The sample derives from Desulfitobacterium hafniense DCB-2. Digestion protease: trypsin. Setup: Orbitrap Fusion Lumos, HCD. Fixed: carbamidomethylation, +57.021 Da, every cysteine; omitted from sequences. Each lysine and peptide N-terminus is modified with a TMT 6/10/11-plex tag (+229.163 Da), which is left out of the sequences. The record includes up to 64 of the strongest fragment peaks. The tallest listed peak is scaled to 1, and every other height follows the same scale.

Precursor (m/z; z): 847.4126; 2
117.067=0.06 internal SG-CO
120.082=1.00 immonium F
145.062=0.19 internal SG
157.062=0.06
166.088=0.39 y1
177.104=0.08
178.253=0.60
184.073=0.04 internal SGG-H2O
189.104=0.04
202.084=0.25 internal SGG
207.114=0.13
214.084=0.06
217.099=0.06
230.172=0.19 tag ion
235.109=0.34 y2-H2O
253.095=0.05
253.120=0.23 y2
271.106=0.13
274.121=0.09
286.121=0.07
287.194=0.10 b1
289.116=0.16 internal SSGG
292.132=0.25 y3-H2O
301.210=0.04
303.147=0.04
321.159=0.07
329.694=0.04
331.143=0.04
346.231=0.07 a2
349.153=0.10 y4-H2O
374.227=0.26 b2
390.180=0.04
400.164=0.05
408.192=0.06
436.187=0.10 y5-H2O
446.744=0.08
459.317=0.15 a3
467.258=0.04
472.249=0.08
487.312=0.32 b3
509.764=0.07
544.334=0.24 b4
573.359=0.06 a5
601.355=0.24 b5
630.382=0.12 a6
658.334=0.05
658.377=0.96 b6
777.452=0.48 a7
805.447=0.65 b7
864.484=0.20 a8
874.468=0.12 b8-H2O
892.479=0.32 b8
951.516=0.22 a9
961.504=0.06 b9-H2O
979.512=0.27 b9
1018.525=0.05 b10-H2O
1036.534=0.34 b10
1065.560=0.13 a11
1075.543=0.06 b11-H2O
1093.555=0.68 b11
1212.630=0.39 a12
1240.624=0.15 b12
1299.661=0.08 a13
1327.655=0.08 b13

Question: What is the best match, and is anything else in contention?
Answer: GSLGGGFSSGGFSGGSF (prob. 0.99)

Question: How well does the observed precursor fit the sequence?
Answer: Calc. m/z 847.4046, error +9.4 ppm.

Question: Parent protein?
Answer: Keratin, type I cytoskeletal 10 (KRT10, P13645, Homo sapiens), residues 41 to 57.

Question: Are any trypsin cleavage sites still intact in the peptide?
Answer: It has none.

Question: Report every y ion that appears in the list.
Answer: y1 and y2.